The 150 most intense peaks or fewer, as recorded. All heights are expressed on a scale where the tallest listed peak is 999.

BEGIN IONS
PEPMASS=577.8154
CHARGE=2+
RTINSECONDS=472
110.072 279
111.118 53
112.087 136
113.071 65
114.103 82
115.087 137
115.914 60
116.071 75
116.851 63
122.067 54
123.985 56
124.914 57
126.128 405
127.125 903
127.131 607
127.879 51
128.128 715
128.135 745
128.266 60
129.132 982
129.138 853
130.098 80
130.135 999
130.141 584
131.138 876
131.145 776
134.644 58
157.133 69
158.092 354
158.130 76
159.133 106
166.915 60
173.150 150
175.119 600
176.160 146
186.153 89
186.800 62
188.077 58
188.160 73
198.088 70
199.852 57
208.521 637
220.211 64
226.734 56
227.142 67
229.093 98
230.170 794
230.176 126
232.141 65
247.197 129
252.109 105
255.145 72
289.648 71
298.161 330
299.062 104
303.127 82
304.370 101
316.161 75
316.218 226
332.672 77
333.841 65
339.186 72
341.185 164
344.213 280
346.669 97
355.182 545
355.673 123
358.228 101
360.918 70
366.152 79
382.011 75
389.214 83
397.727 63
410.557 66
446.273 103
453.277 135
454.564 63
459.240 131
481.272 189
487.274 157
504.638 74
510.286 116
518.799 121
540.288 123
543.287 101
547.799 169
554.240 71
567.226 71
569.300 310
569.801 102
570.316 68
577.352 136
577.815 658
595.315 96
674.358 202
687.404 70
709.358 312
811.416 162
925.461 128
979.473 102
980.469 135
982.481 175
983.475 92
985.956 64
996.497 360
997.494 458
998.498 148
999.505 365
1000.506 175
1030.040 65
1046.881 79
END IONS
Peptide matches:
#1 [+229.1629]-NHNNIGTR | fairly confident
Mods: a TMT 6/10/11-plex tag on the N-terminus | Formula: C44[13C]4H80N17[15N]O15 | Theoretical neutral mass: 1153.6155 Da | Share of listed intensity explained: 62% | Cleavages seen: 5 of 7 | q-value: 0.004 | Organism: Homo sapiens | Precursor neutral mass: 1153.616 Da
Peak annotations:
- 110.072: imm. H
- 112.087: imm. R-NH3
- 126.128: tag reporter
- 127.125: tag reporter
- 127.131: tag reporter
- 128.128: tag reporter
- 128.135: tag reporter
- 129.132: tag reporter
- 129.138: tag reporter
- 130.135: tag reporter
- 130.141: tag reporter
- 131.138: tag reporter
- 131.145: tag reporter
- 158.092: y1-NH3+
- 175.119: y1+
- 230.170: cleaved tag
- 316.161: y3-NH3+
- 316.218: a1+
- 344.213: b1+
- 346.669: b4-NH3++
- 355.182: b4++
- 366.152: internal-HNN
- 446.273: y4+
- 453.277: a2+
- 481.272: b2+
- 543.287: y5-NH3+
- 569.300: precursor-NH3++
- 569.801: precursor-NH3++ isotope
- 577.815: precursor++
- 595.315: b3+
- 674.358: y6+
- 709.358: b4+
- 811.416: y7+

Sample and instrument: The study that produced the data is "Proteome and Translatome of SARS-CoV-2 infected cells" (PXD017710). Sample from Homo sapiens. The sample: run type: fraction series; material: cells; fraction: 3. The enzyme used for digestion was trypsin. The spectra come from Q Exactive HF, and fragmentation was by HCD.